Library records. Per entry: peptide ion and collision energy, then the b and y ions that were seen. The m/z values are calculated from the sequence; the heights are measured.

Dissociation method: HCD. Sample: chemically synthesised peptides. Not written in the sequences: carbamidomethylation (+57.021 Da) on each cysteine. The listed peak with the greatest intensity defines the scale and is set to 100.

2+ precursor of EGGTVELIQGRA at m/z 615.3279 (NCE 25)
moz 187.07, rel_int 22.0, assignment b2;
moz 244.09, rel_int 12.0, assignment b3;
moz 246.16, rel_int 3.0, assignment y2;
moz 303.18, rel_int 47.0, assignment y3;
moz 345.14, rel_int 28.0, assignment b4;
moz 431.24, rel_int 65.0, assignment y4;
moz 443.26, rel_int 5.0, assignment y8++;
moz 444.21, rel_int 17.0, assignment b5;
moz 493.79, rel_int 3.0, assignment y9++;
moz 522.30, rel_int 6.0, assignment y10++;
moz 544.32, rel_int 68.0, assignment y5;
moz 570.80, rel_int 16.0, assignment b11++;
moz 573.25, rel_int 7.0, assignment b6;
moz 657.40, rel_int 56.0, assignment y6;
moz 686.34, rel_int 13.0, assignment b7;
moz 786.45, rel_int 100.0, assignment y7;
moz 799.42, rel_int 10.0, assignment b8;
moz 885.52, rel_int 45.0, assignment y8;
moz 927.48, rel_int 5.0, assignment b9;
moz 986.56, rel_int 7.0, assignment y9;
moz 1043.58, rel_int 19.0, assignment y10

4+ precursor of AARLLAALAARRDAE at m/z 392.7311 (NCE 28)
moz 143.08, rel_int 3.0, assignment b2;
moz 148.06, rel_int 1.0, assignment y1;
moz 206.64, rel_int 2.0, assignment b4++;
moz 263.18, rel_int 2.0, assignment b5++;
moz 298.70, rel_int 1.0, assignment b6++;
moz 299.18, rel_int 12.0, assignment b3;
moz 359.19, rel_int 2.0, assignment y6++;
moz 394.70, rel_int 23.0, assignment y7++;
moz 412.27, rel_int 16.0, assignment b4;
moz 451.25, rel_int 40.0, assignment y8++;
moz 475.95, rel_int 13.0, assignment y13+++;
moz 486.76, rel_int 76.0, assignment y9++;
moz 499.63, rel_int 48.0, assignment y14+++;
moz 522.28, rel_int 100.0, assignment y10++;
moz 525.35, rel_int 19.0, assignment b5;
moz 578.83, rel_int 5.0, assignment y11++;
moz 596.39, rel_int 12.0, assignment b6;
moz 635.37, rel_int 2.0, assignment y12++;
moz 667.42, rel_int 4.0, assignment b7

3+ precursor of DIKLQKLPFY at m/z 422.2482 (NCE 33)
moz 182.08, rel_int 100.0, assignment y1;
moz 229.12, rel_int 10.0, assignment b2;
moz 329.15, rel_int 12.0, assignment y2;
moz 357.21, rel_int 2.0, assignment b3;
moz 363.73, rel_int 1.0, assignment b6++;
moz 420.27, rel_int 6.0, assignment b7++;
moz 426.20, rel_int 16.0, assignment y3;
moz 468.80, rel_int 4.0, assignment b8++;
moz 470.30, rel_int 10.0, assignment b4;
moz 518.81, rel_int 12.0, assignment y8++;
moz 539.29, rel_int 3.0, assignment y4;
moz 598.36, rel_int 7.0, assignment b5;
moz 667.38, rel_int 2.0, assignment y5;
moz 726.45, rel_int 3.0, assignment b6;
moz 795.44, rel_int 2.0, assignment y6;
moz 839.53, rel_int 5.0, assignment b7

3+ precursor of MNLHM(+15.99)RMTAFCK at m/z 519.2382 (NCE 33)
moz 147.11, rel_int 49.5, assignment y1;
moz 246.09, rel_int 95.9, assignment b2;
moz 307.14, rel_int 69.7, assignment y2;
moz 359.17, rel_int 9.1, assignment b3;
moz 400.19, rel_int 7.1, assignment b6++;
moz 454.21, rel_int 34.4, assignment y3;
moz 465.71, rel_int 8.1, assignment b7++;
moz 496.23, rel_int 11.1, assignment b4;
moz 516.23, rel_int 9.1, assignment b8++;
moz 525.25, rel_int 20.2, assignment y4;
moz 530.74, rel_int 48.5, assignment y8++;
moz 551.75, rel_int 19.2, assignment b9++;
moz 599.27, rel_int 100.0, assignment y9++;
moz 625.29, rel_int 11.1, assignment b10++;
moz 626.30, rel_int 14.1, assignment y5;
moz 655.81, rel_int 58.6, assignment y10++;
moz 705.30, rel_int 8.1, assignment b11++;
moz 712.83, rel_int 66.7, assignment y11++;
moz 1060.47, rel_int 6.1, assignment y8;
moz 1102.50, rel_int 3.0, assignment b9

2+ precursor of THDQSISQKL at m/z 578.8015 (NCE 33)
moz 132.10, rel_int 3.0, assignment y1;
moz 239.11, rel_int 100.0, assignment b2;
moz 260.20, rel_int 55.0, assignment y2;
moz 354.14, rel_int 30.0, assignment b3;
moz 385.18, rel_int 5.0, assignment b7++;
moz 388.26, rel_int 6.0, assignment y3;
moz 475.29, rel_int 24.0, assignment y4;
moz 482.20, rel_int 25.0, assignment b4;
moz 528.28, rel_int 33.0, assignment y9++;
moz 569.23, rel_int 35.0, assignment b5;
moz 588.37, rel_int 5.0, assignment y5;
moz 675.40, rel_int 10.0, assignment y6;
moz 682.32, rel_int 28.0, assignment b6;
moz 769.35, rel_int 25.0, assignment b7;
moz 803.46, rel_int 11.0, assignment y7;
moz 897.41, rel_int 24.0, assignment b8;
moz 918.49, rel_int 64.0, assignment y8;
moz 1025.50, rel_int 3.0, assignment b9

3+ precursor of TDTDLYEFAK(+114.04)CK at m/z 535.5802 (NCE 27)
moz 147.11, rel_int 7.0, assignment y1;
moz 217.08, rel_int 67.0, assignment b2;
moz 307.14, rel_int 32.0, assignment y2;
moz 310.66, rel_int 8.0, assignment y4++;
moz 318.13, rel_int 5.0, assignment b3;
moz 384.20, rel_int 30.0, assignment y5++;
moz 433.16, rel_int 18.0, assignment b4;
moz 448.72, rel_int 4.0, assignment y6++;
moz 530.25, rel_int 12.0, assignment y7++;
moz 546.24, rel_int 37.0, assignment b5;
moz 549.28, rel_int 60.0, assignment y3;
moz 586.79, rel_int 11.0, assignment y8++;
moz 620.32, rel_int 89.0, assignment y4;
moz 644.31, rel_int 8.0, assignment y9++;
moz 694.83, rel_int 24.0, assignment y10++;
moz 709.30, rel_int 20.0, assignment b6;
moz 752.34, rel_int 10.0, assignment y11++;
moz 767.39, rel_int 100.0, assignment y5;
moz 838.35, rel_int 23.0, assignment b7;
moz 896.43, rel_int 60.0, assignment y6;
moz 985.41, rel_int 5.0, assignment b8;
moz 1059.49, rel_int 31.0, assignment y7;
moz 1172.58, rel_int 4.0, assignment y8

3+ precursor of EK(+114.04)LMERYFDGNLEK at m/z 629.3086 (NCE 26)
moz 147.11, rel_int 13.0, assignment y1;
moz 276.16, rel_int 5.0, assignment y2;
moz 372.19, rel_int 9.0, assignment b2;
moz 485.27, rel_int 3.0, assignment b3;
moz 560.30, rel_int 13.0, assignment y5;
moz 571.29, rel_int 12.0, assignment y9++;
moz 635.81, rel_int 22.0, assignment y10++;
moz 675.33, rel_int 14.0, assignment y6;
moz 692.32, rel_int 3.0, assignment b10++;
moz 701.33, rel_int 56.0, assignment y11++;
moz 749.34, rel_int 7.0, assignment b11++;
moz 757.87, rel_int 100.0, assignment y12++;
moz 805.89, rel_int 3.0, assignment b12++;
moz 822.40, rel_int 6.0, assignment y7;
moz 870.41, rel_int 7.0, assignment b13++;
moz 878.94, rel_int 4.0, assignment y13++;
moz 985.46, rel_int 4.0, assignment y8

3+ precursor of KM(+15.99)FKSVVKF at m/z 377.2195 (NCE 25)
moz 166.09, rel_int 90.5, assignment y1;
moz 246.66, rel_int 9.5, assignment y4++;
moz 276.14, rel_int 7.1, assignment b2;
moz 290.18, rel_int 14.3, assignment y5++;
moz 294.18, rel_int 71.5, assignment y2;
moz 319.67, rel_int 9.5, assignment b5++;
moz 354.23, rel_int 4.8, assignment y6++;
moz 369.20, rel_int 9.5, assignment b6++;
moz 393.25, rel_int 100.0, assignment y3;
moz 418.74, rel_int 9.5, assignment b7++;
moz 423.21, rel_int 31.0, assignment b3;
moz 427.76, rel_int 16.7, assignment y7++;
moz 482.79, rel_int 23.8, assignment b8++;
moz 501.28, rel_int 38.1, assignment y8++;
moz 551.30, rel_int 28.6, assignment b4;
moz 579.35, rel_int 52.4, assignment y5;
moz 638.33, rel_int 4.8, assignment b5;
moz 707.45, rel_int 7.1, assignment y6;
moz 737.40, rel_int 7.1, assignment b6;
moz 836.47, rel_int 19.1, assignment b7

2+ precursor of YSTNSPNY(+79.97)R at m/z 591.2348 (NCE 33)
moz 175.12, rel_int 25.0, assignment y1;
moz 251.10, rel_int 21.0, assignment b2;
moz 315.13, rel_int 11.0, assignment y4++;
moz 358.64, rel_int 9.0, assignment y5++;
moz 532.19, rel_int 12.0, assignment y3;
moz 553.23, rel_int 8.0, assignment b5;
moz 629.24, rel_int 100.0, assignment y4;
moz 716.28, rel_int 50.0, assignment y5;
moz 830.32, rel_int 30.0, assignment y6;
moz 931.37, rel_int 20.0, assignment y7;
moz 1018.40, rel_int 15.0, assignment y8

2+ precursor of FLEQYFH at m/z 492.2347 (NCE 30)
moz 156.08, rel_int 71.0, assignment y1;
moz 261.16, rel_int 42.0, assignment b2;
moz 303.15, rel_int 52.0, assignment y2;
moz 390.20, rel_int 5.0, assignment b3;
moz 418.70, rel_int 5.0, assignment y6++;
moz 466.21, rel_int 34.0, assignment y3;
moz 518.26, rel_int 2.0, assignment b4;
moz 594.27, rel_int 18.0, assignment y4;
moz 681.32, rel_int 4.0, assignment b5;
moz 723.31, rel_int 100.0, assignment y5;
moz 836.39, rel_int 34.0, assignment y6

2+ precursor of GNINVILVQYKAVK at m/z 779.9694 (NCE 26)
moz 147.11, rel_int 14.0, assignment y1;
moz 172.07, rel_int 25.0, assignment b2;
moz 246.18, rel_int 7.0, assignment y2;
moz 285.16, rel_int 17.0, assignment b3;
moz 317.22, rel_int 14.0, assignment y3;
moz 399.20, rel_int 20.0, assignment b4;
moz 445.31, rel_int 7.0, assignment y4;
moz 498.27, rel_int 44.0, assignment b5;
moz 531.34, rel_int 2.0, assignment y9++;
moz 580.87, rel_int 3.0, assignment y10++;
moz 608.38, rel_int 11.0, assignment y5;
moz 611.35, rel_int 19.0, assignment b6;
moz 637.90, rel_int 23.0, assignment y11++;
moz 657.38, rel_int 2.0, assignment b12++;
moz 694.44, rel_int 27.0, assignment y12++;
moz 724.44, rel_int 10.0, assignment b7;
moz 736.44, rel_int 24.0, assignment y6;
moz 751.46, rel_int 2.0, assignment y13++;
moz 823.50, rel_int 10.0, assignment b8;
moz 835.50, rel_int 42.0, assignment y7;
moz 948.59, rel_int 75.0, assignment y8;
moz 951.56, rel_int 2.0, assignment b9;
moz 1061.67, rel_int 100.0, assignment y9;
moz 1114.63, rel_int 2.0, assignment b10;
moz 1160.74, rel_int 25.0, assignment y10;
moz 1274.78, rel_int 27.0, assignment y11;
moz 1313.76, rel_int 4.0, assignment b12;
moz 1412.83, rel_int 5.0, assignment b13